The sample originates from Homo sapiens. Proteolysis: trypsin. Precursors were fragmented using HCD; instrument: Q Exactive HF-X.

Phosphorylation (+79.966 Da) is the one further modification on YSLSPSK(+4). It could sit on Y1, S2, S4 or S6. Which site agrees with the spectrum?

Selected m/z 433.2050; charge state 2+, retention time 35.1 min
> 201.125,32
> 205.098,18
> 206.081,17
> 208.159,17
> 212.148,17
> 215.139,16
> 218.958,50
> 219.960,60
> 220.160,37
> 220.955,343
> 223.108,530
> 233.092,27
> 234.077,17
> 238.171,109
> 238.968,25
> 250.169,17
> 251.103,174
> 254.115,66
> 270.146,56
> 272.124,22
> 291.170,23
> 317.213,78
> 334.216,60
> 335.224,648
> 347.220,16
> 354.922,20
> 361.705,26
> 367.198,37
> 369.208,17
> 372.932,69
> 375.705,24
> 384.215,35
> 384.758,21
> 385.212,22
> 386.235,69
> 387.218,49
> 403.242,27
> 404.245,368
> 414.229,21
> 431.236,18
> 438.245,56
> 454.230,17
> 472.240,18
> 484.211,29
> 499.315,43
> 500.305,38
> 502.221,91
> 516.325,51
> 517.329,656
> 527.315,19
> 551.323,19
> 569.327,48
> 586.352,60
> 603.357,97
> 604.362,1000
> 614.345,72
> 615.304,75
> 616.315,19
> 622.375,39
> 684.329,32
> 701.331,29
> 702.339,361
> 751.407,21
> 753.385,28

Site: S4. Peptide: YSLS(ph)PSK(+4). With the modification on S4 there is a fit to b2 at 251.103, y4 at 502.221 and y5 at 615.304; with it on S2 there is not. Putting the modification on S4 matches y2 at 238.171 and y3 at 335.224; putting it on S6 does not. For b2 at 251.103, y4 at 502.221 and y6 at 702.339, S4 gives a match and placement on Y1 gives none.

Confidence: firm
Fragment annotation:
- 201.13: int. SL
- 220.16: y2-H2O
- 223.11: a2
- 233.09: b2-H2O
- 238.17: y2
- 251.10: b2
- 317.21: y3-H2O
- 335.22: y3
- 384.22: prec-H3PO4++
- 404.25: y4-H3PO4
- 484.21: y4-H2O
- 502.22: y4
- 517.33: y5-H3PO4
- 604.36: y6-H3PO4
- 615.30: y5
- 684.33: y6-H2O
- 702.34: y6